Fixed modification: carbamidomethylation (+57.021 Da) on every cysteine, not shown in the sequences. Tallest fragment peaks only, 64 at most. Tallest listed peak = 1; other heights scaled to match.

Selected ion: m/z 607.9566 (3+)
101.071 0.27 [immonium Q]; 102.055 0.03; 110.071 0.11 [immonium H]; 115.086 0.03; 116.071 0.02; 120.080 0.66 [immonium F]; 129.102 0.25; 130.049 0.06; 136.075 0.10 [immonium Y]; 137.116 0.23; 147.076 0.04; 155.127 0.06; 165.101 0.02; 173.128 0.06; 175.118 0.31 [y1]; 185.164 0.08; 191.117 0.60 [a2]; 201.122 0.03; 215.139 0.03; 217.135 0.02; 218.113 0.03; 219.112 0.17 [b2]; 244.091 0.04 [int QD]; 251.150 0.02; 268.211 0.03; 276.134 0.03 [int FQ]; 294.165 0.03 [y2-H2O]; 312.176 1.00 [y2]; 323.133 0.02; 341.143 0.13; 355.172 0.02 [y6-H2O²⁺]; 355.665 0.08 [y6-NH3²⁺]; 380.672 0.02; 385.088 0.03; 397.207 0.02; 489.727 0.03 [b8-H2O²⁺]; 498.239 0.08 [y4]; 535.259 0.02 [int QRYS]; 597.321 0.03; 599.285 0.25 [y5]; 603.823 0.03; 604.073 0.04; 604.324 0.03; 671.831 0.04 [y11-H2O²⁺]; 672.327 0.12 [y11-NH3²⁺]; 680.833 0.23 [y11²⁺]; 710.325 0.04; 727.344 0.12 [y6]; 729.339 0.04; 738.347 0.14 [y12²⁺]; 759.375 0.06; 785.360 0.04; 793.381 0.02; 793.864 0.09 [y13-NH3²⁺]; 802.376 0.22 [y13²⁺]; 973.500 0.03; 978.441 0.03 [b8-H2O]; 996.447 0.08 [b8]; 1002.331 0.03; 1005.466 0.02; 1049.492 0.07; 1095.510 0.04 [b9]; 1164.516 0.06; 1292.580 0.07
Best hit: AFQDQRYSVQTADHR (0.99)
Elemental formula: C77H116N26O26
Monoisotopic mass: 1820.8554 Da
Precursor mass error: -4.1 ppm
Bonds covered: 9 of 14
Source protein: Fascin (FSCN1, Q16658)
Protein positions: 180-194
Species: Homo sapiens
Precursor neutral mass: 1820.848 Da
Order not shown by the fragments: A1-F2, Q5-S8, A12-D13

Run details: Material from Homo sapiens was analysed. The sample: material: cell lysate; method: SILAC, Q Exactive; silac pair: MCF-10A vs MCF-7. Which fragmentation method? HCD.